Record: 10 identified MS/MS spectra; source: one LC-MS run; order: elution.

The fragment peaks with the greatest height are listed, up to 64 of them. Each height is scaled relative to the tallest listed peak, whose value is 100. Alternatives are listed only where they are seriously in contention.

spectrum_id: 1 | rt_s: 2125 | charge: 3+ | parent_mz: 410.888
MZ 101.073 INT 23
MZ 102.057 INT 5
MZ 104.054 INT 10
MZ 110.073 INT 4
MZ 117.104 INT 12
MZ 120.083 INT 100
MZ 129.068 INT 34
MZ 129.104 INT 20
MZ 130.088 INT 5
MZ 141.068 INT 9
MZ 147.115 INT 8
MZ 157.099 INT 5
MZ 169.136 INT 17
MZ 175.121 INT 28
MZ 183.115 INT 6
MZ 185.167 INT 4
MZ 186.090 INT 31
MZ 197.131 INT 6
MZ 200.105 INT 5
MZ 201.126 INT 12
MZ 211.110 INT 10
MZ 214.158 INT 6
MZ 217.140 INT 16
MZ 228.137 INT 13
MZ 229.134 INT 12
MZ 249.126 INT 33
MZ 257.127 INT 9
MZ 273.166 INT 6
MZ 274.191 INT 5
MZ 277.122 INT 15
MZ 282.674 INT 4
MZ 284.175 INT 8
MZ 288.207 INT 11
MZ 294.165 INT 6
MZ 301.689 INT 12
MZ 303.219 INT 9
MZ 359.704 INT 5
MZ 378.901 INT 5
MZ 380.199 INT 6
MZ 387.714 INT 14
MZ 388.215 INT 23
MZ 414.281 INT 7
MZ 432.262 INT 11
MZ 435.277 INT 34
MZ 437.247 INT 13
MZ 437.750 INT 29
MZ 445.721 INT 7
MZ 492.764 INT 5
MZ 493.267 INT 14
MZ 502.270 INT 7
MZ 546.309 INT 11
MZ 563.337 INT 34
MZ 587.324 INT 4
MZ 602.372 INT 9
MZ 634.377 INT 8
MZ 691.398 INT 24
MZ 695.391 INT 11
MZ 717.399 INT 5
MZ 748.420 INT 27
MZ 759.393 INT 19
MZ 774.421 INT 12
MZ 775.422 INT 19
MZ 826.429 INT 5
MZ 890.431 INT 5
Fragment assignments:
* 147.115 = y1 +K
* 284.175 = y2 +H
* 759.393 = y7
* 380.199 = y7^2+
* 890.431 = y8 +M
* 445.721 = y8^2+
* 228.137 = b2 +VQ
* 129.104 = y1-H2O
* 130.088 = y1-NH3
* 695.391 = y7-CH4SO
* 826.429 = y8-CH4SO
* 211.110 = b2-NH3
* 101.073 = immonium Q
* 104.054 = immonium M
* 110.073 = immonium H
Sequence: VQLMGGM(ox)TLHK (confidence 0.90)
Mods: oxidation on M7 | Formula: C52H91N15O15S2 | Calculated monoisotopic mass: 1229.6260 Da | Bond coverage: 5 of 10
Further peaks fit a co-eluting peptide: AGGAQFLR [z=2] - b2 129.068, y1 175.121, b3 186.090, b4 257.127, y2 288.207, y3 435.277, y4 563.337, y5 634.377, y6 691.398, y7 748.420

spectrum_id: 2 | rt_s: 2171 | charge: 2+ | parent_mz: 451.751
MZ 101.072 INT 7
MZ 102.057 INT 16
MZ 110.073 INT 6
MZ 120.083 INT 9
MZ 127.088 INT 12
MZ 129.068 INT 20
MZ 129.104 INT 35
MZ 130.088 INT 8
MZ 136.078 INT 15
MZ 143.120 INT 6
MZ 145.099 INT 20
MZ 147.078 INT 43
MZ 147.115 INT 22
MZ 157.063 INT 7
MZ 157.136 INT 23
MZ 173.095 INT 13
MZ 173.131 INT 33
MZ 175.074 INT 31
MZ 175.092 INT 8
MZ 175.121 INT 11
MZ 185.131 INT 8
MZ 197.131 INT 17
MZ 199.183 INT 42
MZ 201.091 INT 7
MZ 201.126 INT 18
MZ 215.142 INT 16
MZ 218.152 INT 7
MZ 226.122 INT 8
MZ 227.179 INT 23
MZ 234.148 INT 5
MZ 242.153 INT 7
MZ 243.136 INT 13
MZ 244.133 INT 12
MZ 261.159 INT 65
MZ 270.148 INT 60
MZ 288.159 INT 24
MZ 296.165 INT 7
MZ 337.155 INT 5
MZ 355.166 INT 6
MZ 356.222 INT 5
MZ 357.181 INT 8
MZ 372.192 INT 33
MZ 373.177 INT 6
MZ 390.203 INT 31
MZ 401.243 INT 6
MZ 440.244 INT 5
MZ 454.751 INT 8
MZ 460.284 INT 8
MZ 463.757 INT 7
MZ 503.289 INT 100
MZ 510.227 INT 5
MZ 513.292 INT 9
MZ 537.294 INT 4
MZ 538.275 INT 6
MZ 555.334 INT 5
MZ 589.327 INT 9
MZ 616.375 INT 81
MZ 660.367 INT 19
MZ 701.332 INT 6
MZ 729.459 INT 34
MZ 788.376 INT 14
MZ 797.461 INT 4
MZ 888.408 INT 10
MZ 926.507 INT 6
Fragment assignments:
* 147.115 = y1 +K
* 218.152 = y2 +A
* 460.284 = y4 +EL
* 589.327 = y5 +E
* 660.367 = y6 +A
* 243.136 = b2 +EL
* 129.104 = y1-H2O
* 130.088 = y1-NH3
* 201.126 = y2-NH3
* 296.165 = b3-H2O
* 102.057 = a1
* 215.142 = a2
Sequence: ELAEELAK (confidence 0.90)
Mods: none | Formula: C39H67N9O15 | Calculated monoisotopic mass: 901.4757 Da | Bond coverage: 5 of 7

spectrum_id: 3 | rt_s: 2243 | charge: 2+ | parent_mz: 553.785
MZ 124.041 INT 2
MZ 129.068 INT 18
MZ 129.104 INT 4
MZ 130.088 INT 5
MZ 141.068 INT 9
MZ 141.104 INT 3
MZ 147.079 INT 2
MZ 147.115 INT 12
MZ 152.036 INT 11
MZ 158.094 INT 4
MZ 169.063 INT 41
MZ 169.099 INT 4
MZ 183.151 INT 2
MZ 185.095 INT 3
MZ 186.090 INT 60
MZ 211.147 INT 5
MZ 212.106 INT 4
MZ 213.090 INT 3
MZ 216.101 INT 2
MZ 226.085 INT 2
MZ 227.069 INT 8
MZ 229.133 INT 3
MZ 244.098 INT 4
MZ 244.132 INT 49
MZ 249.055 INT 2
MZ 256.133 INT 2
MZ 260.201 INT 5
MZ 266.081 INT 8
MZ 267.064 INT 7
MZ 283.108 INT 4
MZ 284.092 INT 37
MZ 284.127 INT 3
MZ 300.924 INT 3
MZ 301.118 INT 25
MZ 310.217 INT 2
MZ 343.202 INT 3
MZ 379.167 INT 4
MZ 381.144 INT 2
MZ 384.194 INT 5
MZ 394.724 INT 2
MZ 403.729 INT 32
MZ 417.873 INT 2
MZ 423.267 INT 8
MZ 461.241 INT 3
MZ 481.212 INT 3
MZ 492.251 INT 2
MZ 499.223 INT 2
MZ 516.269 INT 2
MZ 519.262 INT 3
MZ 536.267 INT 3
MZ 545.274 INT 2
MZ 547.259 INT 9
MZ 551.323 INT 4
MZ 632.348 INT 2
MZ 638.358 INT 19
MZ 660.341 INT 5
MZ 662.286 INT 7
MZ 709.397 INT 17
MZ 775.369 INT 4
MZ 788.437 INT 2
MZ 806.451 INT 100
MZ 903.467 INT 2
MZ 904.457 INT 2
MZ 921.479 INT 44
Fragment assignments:
* 147.115 = y1 +K
* 260.201 = y2 +L
* 423.267 = y3 +Y
* 551.323 = y4 +Q
* 638.358 = y5 +S
* 709.397 = y6 +A
* 806.451 = y7 +P
* 403.729 = y7^2+
* 921.479 = y8 +D
* 461.241 = y8^2+
* 186.090 = b2 +GQ
* 301.118 = b3 +D
* 129.104 = y1-H2O
* 130.088 = y1-NH3
* 788.437 = y7-H2O
* 394.724 = y7-H2O^2+
* 903.467 = y8-H2O
* 904.457 = y8-NH3
* 516.269 = y9-H2O^2+
* 169.063 = b2-NH3
* 283.108 = b3-H2O
* 284.092 = b3-NH3
* 381.144 = b4-NH3
* 158.094 = a2
* 545.274 = prec-NH3^2+
* 141.104 = internal PA-CO
* 169.099 = internal PA
* 185.095 = internal DP-CO
* 213.090 = internal DP
* 216.101 = internal SQ
* 244.098 = internal QD
* 256.133 = internal PAS
* 284.127 = internal DPA
* 379.167 = internal SQY
* 384.194 = internal PASQ
* 492.251 = internal SQYL
* 547.259 = internal PASQY
* 660.341 = internal PASQYL
Sequence: GQDPASQYLK (confidence 0.99)
Mods: none | Formula: C48H75N13O17 | Calculated monoisotopic mass: 1105.5404 Da | Bond coverage: 8 of 9

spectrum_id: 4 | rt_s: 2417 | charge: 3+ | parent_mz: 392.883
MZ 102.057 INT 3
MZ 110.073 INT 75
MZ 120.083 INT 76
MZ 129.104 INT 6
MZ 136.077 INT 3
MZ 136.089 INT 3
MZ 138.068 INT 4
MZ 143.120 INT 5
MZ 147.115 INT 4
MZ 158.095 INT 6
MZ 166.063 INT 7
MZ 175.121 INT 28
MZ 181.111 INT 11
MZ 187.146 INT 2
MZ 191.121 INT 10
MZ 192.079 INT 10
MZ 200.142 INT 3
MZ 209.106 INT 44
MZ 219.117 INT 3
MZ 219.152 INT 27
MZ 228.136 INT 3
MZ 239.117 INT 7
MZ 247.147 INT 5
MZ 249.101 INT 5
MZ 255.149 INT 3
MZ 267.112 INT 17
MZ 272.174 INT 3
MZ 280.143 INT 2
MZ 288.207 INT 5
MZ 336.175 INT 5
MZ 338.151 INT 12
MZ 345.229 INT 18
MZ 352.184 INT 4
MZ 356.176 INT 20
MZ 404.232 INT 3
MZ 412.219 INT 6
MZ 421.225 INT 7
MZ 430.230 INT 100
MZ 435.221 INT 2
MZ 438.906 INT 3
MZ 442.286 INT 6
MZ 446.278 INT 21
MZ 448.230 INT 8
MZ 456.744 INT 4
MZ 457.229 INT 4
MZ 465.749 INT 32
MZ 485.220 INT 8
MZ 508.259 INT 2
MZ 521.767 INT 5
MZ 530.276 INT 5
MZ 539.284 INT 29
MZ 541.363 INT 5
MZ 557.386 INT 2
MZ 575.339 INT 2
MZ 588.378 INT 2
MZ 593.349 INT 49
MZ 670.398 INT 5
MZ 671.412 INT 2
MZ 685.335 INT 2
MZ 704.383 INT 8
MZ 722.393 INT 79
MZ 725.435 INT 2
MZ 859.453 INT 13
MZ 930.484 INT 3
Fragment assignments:
* 175.121 = y1 +R
* 288.207 = y2 +I
* 345.229 = y3 +G
* 446.278 = y4 +T
* 593.349 = y5 +F
* 722.393 = y6 +E
* 859.453 = y7 +H
* 430.230 = y7^2+
* 930.484 = y8 +A
* 465.749 = y8^2+
* 539.284 = y9^2+ +F
* 247.147 = b2 +VF
* 158.095 = y1-NH3
* 575.339 = y5-H2O
* 704.383 = y6-H2O
* 421.225 = y7-H2O^2+
* 456.744 = y8-H2O^2+
* 530.276 = y9-H2O^2+
* 219.152 = a2
* 181.111 = internal AH-CO
* 191.121 = internal FA-CO
* 209.106 = internal AH
* 219.117 = internal FA
* 239.117 = internal HE-CO
* 249.101 = internal HE-H2O
* 267.112 = internal HE
* 338.151 = internal AHE
* 356.176 = internal FAH
* 485.220 = internal FAHE
* 102.057 = immonium E
* 110.073 = immonium H
* 120.083 = immonium F
Sequence: VFAHEFTGIR (confidence 0.99)
Mods: none | Formula: C55H81N15O14 | Calculated monoisotopic mass: 1175.6087 Da | Bond coverage: 9 of 9

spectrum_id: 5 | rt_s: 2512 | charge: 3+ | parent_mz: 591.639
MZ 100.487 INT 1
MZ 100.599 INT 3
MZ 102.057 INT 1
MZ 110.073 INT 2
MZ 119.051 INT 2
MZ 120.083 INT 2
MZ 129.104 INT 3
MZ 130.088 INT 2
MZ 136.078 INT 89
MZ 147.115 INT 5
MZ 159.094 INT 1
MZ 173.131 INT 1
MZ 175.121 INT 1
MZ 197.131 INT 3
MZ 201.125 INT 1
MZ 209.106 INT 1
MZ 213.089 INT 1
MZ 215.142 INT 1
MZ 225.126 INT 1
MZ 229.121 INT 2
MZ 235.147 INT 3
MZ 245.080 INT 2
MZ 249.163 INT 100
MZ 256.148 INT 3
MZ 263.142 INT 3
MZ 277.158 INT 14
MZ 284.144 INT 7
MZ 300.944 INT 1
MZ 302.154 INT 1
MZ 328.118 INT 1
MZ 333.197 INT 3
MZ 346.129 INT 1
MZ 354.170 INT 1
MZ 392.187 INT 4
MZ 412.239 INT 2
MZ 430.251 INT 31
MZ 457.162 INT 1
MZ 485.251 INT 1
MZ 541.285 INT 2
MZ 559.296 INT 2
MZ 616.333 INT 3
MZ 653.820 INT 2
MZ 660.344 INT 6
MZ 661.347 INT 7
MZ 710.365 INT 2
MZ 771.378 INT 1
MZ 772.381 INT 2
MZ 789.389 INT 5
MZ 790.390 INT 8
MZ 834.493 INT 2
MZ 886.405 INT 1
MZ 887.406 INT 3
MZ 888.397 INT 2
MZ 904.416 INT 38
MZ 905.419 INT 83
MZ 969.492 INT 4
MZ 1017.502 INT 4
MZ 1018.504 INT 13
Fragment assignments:
* 175.121 = y1 +R
* 969.492 = y8
* 485.251 = y8^2+
* 653.820 = y11^2+ +EAH
* 710.365 = y12^2+ +L
* 225.126 = b2 +(pyro)-QL
* 354.170 = b3 +E
* 197.131 = a2
* 102.057 = immonium E
* 110.073 = immonium H
* 136.078 = immonium Y
Sequence: (pyro)-QLELEAHPEGGYYKR (confidence 0.85) or other (confidence 0.15)
Mods: cyclisation to pyroglutamate on the N-terminus | Formula: C80H117N21O25 | Calculated monoisotopic mass: 1771.8529 Da | Bond coverage: 5 of 14
Further peaks fit a co-eluting peptide: YIDETEPWK [z=2] - y1 147.115, b2 277.158, y2 333.197, b3 392.187, y3 430.251, y4 559.296, y5 660.344, y6 789.389, y7 904.416, y8 1017.502

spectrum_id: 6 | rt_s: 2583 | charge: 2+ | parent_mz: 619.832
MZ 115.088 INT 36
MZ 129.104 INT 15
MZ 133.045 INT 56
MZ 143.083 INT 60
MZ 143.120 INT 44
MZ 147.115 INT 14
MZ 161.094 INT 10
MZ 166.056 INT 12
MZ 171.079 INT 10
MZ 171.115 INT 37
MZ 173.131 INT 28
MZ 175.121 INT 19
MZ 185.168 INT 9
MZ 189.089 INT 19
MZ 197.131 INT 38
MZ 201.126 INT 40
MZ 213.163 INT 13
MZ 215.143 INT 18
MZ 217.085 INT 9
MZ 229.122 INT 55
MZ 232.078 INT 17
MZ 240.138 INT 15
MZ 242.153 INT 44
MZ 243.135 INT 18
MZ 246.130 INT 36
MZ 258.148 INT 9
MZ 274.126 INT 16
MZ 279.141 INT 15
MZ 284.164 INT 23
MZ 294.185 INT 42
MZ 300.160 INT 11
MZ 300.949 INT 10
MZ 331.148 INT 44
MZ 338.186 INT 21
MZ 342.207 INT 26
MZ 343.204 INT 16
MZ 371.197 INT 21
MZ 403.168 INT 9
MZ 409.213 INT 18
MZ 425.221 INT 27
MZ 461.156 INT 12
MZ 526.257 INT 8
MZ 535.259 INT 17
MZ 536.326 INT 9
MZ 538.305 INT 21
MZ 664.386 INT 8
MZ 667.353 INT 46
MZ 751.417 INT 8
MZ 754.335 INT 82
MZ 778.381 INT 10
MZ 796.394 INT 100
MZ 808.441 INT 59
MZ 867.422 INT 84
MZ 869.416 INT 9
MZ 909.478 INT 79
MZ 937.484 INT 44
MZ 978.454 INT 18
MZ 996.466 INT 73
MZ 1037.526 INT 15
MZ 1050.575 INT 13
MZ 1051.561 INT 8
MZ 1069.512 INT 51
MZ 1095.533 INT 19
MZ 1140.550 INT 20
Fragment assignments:
* 175.121 = y1 +R
* 536.326 = y4 +TFL
* 664.386 = y5 +Q
* 751.417 = y6 +S
* 808.441 = y7 +G
* 937.484 = y8 +E
* 1050.575 = y9 +L
* 189.089 = b2 +ST
* 171.079 = b2-H2O
* 284.164 = b3-H2O
* 161.094 = a2
Sequence: STLEGSQTFLR (confidence 0.90)
Mods: none | Formula: C53H87N15O19 | Calculated monoisotopic mass: 1237.6303 Da | Bond coverage: 7 of 10
Further peaks fit a co-eluting peptide: AAVELSEEDFK [z=2] - b2 143.083, y1 147.115, b3 242.153, y2 294.185, b4 371.197, y3 409.213, y6 754.335, y7 867.422, y8 996.466, y9 1095.533

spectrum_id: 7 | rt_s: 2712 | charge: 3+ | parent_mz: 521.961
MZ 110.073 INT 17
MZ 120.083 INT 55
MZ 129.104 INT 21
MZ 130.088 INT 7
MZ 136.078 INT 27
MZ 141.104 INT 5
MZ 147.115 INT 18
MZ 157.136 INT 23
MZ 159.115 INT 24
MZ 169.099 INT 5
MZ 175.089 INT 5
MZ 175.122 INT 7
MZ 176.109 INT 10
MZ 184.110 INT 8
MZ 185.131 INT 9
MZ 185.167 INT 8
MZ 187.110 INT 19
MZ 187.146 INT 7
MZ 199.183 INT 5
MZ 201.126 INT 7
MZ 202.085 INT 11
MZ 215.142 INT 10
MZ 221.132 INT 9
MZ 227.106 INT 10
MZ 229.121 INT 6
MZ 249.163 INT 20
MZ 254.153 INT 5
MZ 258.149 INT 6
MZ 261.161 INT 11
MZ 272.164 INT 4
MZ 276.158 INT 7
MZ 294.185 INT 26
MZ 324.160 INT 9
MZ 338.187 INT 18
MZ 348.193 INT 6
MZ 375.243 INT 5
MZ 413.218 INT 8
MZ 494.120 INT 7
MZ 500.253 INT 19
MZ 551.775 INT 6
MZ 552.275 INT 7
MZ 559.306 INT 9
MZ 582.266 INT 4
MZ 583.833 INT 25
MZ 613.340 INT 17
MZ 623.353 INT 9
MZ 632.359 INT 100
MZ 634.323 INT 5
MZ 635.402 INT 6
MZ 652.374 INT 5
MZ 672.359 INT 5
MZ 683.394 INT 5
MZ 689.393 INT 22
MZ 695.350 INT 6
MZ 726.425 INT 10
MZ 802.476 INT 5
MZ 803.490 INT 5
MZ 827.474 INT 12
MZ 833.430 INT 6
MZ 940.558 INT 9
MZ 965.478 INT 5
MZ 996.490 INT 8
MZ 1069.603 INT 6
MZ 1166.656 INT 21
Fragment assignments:
* 147.115 = y1 +K
* 276.158 = y2 +E
* 413.218 = y3 +H
* 500.253 = y4 +S
* 613.340 = y5 +L
* 726.425 = y6 +L
* 827.474 = y7 +T
* 940.558 = y8 +L
* 1069.603 = y9 +E
* 1166.656 = y10 +P
* 583.833 = y10^2+
* 632.359 = y11^2+ +P
* 187.110 = b2 +VS
* 129.104 = y1-H2O
* 130.088 = y1-NH3
* 258.149 = y2-H2O
* 623.353 = y11-H2O^2+
* 169.099 = b2-H2O
* 159.115 = a2
* 187.146 = internal LT-CO
* 201.126 = internal LS
* 202.085 = internal SN
* 215.142 = internal LT
* 227.106 = internal PE
* 324.160 = internal PPE
* 338.187 = internal LSH
* 110.073 = immonium H
Sequence: VSNPPELTLLSHEK (confidence 0.99)
Mods: none | Formula: C69H114N18O23 | Calculated monoisotopic mass: 1562.8304 Da | Bond coverage: 12 of 13

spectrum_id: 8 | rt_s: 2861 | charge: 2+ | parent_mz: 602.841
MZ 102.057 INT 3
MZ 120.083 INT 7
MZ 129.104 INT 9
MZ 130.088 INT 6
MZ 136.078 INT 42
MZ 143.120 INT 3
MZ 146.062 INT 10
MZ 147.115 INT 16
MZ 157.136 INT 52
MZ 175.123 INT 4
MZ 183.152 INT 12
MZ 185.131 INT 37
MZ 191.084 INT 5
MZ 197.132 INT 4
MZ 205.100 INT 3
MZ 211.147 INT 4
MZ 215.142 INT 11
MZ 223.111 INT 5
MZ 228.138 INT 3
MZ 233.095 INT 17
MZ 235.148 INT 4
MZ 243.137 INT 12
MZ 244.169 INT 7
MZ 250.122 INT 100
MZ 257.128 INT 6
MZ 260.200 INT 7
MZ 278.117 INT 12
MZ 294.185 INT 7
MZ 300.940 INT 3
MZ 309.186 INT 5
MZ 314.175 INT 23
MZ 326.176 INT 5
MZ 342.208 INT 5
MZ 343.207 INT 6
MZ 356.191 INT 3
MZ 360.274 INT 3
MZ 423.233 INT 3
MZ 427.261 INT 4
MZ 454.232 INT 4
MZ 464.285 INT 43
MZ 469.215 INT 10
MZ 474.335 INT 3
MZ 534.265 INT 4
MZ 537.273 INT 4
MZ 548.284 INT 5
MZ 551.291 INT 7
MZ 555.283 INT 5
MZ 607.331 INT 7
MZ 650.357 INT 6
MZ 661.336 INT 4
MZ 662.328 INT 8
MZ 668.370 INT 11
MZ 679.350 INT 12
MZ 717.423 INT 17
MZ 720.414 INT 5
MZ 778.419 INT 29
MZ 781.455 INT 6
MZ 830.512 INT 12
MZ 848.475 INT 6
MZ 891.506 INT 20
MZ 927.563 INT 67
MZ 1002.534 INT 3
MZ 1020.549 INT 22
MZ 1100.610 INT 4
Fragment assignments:
* 147.115 = y1 +K
* 294.185 = y2 +F
* 423.233 = y3 +E
* 551.291 = y4 +Q
* 679.350 = y5 +Q
* 778.419 = y6 +V
* 891.506 = y7 +I
* 1020.549 = y8 +E
* 185.131 = b2 +AL
* 314.175 = b3 +E
* 427.261 = b4 +I
* 129.104 = y1-H2O
* 130.088 = y1-NH3
* 534.265 = y4-NH3
* 661.336 = y5-H2O
* 662.328 = y5-NH3
* 1002.534 = y8-H2O
* 157.136 = a2
* 342.208 = internal EIV
* 102.057 = immonium E
* 120.083 = immonium F
Sequence: ALEIVQQEFK (confidence 0.99)
Mods: none | Formula: C55H89N13O17 | Calculated monoisotopic mass: 1203.6499 Da | Bond coverage: 8 of 9

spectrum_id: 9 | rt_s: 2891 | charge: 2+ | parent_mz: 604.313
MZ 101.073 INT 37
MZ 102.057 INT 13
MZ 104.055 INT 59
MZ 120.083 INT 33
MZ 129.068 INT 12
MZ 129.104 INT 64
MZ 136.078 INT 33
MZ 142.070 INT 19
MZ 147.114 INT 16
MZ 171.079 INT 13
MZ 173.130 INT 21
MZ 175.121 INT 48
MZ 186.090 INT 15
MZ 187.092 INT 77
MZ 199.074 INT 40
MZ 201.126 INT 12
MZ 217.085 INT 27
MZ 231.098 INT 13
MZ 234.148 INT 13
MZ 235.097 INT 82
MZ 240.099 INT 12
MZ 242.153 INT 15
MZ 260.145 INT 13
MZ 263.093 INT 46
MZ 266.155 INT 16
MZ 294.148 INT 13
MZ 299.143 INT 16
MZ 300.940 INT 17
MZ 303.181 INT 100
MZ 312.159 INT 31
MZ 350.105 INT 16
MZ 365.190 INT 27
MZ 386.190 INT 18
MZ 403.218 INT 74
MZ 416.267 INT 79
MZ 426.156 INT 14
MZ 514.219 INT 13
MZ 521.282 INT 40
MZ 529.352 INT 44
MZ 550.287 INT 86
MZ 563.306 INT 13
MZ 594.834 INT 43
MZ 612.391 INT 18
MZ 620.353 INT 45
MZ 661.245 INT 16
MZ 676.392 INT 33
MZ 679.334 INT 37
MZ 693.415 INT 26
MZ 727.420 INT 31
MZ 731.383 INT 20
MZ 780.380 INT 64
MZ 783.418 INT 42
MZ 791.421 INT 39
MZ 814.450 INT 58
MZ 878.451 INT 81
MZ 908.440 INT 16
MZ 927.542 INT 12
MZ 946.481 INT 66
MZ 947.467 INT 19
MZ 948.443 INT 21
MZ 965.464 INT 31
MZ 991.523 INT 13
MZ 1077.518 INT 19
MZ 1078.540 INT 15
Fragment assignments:
* 175.121 = y1 +R
* 303.181 = y3 +GA
* 416.267 = y4 +L
* 529.352 = y5 +I
* 676.392 = y6 +M(ox)
* 791.421 = y7 +D
* 878.451 = y8 +S
* 217.085 = b2 +ES
* 612.391 = y6-CH4SO
* 727.420 = y7-CH4SO
* 814.450 = y8-CH4SO
* 927.542 = y9-CH4SO
* 199.074 = b2-H2O
* 312.159 = b3-H2O
* 514.219 = b5-H2O
* 102.057 = a1
* 242.153 = internal LGA
* 350.105 = internal SDM(ox)
* 104.055 = immonium M
Sequence: ESLSDM(ox)ILGAR (confidence 0.99)
Mods: oxidation on M6 | Formula: C49H86N14O19S | Calculated monoisotopic mass: 1206.5914 Da | Bond coverage: 8 of 10
Further peaks fit a co-eluting peptide: MMYYVGVMSK [z=2] - y1 147.114, y2 234.148, b2 263.093, y3 365.190, b3 426.156, y5 521.282, y6 620.353, y7 783.418, y8 946.481, y9 1077.518

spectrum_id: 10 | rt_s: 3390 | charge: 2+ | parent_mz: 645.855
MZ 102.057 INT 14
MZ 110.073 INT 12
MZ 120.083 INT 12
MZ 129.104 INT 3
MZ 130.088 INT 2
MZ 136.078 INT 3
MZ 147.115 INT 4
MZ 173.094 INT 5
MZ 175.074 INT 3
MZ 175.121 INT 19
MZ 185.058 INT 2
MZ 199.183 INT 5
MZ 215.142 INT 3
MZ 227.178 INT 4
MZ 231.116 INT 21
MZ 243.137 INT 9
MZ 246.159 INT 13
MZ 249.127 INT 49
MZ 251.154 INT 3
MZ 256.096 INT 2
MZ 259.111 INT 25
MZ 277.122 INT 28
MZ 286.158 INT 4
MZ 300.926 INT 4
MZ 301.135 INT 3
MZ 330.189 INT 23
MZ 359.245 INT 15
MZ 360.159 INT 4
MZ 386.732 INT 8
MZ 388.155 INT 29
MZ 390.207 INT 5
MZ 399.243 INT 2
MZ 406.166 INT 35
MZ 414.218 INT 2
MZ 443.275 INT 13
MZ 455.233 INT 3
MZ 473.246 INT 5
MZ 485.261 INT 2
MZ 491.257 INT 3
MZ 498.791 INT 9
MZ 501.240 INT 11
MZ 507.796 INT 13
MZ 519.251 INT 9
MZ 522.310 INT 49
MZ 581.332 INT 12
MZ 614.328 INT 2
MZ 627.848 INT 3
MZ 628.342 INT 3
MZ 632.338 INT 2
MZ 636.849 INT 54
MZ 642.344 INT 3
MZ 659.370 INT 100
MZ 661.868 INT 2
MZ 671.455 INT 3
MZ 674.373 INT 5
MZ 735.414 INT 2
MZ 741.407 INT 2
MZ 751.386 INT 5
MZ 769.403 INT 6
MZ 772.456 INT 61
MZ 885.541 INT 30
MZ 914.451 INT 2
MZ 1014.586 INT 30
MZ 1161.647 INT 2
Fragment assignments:
* 175.121 = y1 +R
* 246.159 = y2 +A
* 359.245 = y3 +L
* 522.310 = y4 +Y
* 659.370 = y5 +H
* 330.189 = y5^2+
* 772.456 = y6 +L
* 386.732 = y6^2+
* 885.541 = y7 +L
* 443.275 = y7^2+
* 1014.586 = y8 +E
* 507.796 = y8^2+
* 1161.647 = y9 +F
* 581.332 = y9^2+
* 277.122 = b2 +EF
* 406.166 = b3 +E
* 519.251 = b4 +L
* 632.338 = b5 +L
* 769.403 = b6 +H
* 642.344 = y5-NH3
* 498.791 = y8-H2O^2+
* 259.111 = b2-H2O
* 388.155 = b3-H2O
* 501.240 = b4-H2O
* 614.328 = b5-H2O
* 751.386 = b6-H2O
* 914.451 = b7-H2O
* 102.057 = a1
* 249.127 = a2
* 491.257 = a4
* 741.407 = a6
* 636.849 = prec-H2O^2+
* 199.183 = internal LL-CO
* 215.142 = internal EL-CO
* 227.178 = internal LL
* 243.137 = internal EL
* 251.154 = internal LH
* 301.135 = internal HY
* 390.207 = internal FEL
* 414.218 = internal LHY
* 110.073 = immonium H
* 120.083 = immonium F
* 136.078 = immonium Y
Sequence: EFELLHYLAR (confidence 0.99)
Mods: none | Formula: C61H91N15O16 | Calculated monoisotopic mass: 1289.6768 Da | Bond coverage: 9 of 9

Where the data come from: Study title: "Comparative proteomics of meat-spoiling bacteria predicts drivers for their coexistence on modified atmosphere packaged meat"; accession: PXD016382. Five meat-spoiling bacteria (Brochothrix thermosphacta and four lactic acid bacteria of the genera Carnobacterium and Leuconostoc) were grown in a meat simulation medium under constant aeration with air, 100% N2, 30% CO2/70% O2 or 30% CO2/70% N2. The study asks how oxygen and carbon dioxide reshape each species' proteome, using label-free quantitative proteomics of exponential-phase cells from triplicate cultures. The sample: material: bacterial cells; medium: meat simulation medium; time: exponential growth phase. Digestion enzyme: trypsin. Run on Q Exactive HF-X, fragmented with HCD.